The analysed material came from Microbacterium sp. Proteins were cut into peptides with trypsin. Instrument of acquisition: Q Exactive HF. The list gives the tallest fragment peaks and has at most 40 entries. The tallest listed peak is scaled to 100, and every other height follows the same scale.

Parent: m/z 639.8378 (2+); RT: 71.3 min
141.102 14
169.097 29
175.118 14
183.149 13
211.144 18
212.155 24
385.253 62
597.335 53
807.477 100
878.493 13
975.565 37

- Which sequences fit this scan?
  SDTPAPLPDPLR
Reliability: 99%
Other candidates: none close

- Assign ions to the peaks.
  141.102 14 internal PA-28
169.097 29 internal PA
175.118 14 y1
183.149 13 internal PL-28
211.144 18 internal PL
212.155 24 ?
385.253 62 y3
597.335 53 y5
807.477 100 y7
878.493 13 y8
975.565 37 y9